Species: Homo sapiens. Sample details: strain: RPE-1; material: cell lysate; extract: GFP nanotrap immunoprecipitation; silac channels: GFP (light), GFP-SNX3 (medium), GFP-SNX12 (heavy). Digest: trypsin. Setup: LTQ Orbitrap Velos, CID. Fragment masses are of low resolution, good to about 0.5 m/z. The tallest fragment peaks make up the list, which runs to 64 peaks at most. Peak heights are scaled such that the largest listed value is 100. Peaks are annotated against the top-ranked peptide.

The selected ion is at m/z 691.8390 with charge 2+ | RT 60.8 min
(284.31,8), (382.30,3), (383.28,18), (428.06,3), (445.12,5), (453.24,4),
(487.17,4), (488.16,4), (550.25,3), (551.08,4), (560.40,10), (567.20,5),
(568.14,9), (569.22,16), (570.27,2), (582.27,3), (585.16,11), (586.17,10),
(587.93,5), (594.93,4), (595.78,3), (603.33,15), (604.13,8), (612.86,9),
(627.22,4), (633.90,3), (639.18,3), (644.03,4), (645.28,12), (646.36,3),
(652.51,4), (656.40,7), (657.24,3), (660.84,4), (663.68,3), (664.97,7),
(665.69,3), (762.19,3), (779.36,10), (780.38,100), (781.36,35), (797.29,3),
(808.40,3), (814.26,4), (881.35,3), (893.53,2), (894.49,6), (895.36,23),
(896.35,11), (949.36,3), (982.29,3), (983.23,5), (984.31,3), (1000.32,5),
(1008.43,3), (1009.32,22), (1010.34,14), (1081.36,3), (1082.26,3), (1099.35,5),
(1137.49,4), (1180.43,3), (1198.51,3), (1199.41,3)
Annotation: 284.31 -> y2; 383.28 -> y3; 488.16 -> b5; 560.40 -> y9-18(2+); 569.22 -> y4; 570.27 -> y4+i; 585.16 -> b6-18; 603.33 -> b6; 604.13 -> b6+i; 612.86 -> y10(2+); 780.38 -> y6; 781.36 -> y6+i; 797.29 -> b8-17; 814.26 -> b8; 895.36 -> y7; 896.35 -> y7+i; 982.29 -> b9-18; 983.23 -> b9-17; 984.31 -> b9-17+i; 1000.32 -> b9; 1009.32 -> y8; 1010.34 -> y8+i; 1081.36 -> b10-18; 1099.35 -> b10; 1137.49 -> y9; 1180.43 -> b11-18; 1198.51 -> b11; 1199.41 -> b11+i
Rank 1: GTSQNDPNWVVR[+10.0083]
Certainty: confident
PTMs: a heavy SILAC label on R12
Elemental formula: C52[13C]6H89N15[15N]4O20
Calculated mass: 1381.6614 Da
Error: +1.5 ppm
Cleavages seen: 9 of 11
Measured neutral mass: 1381.663 Da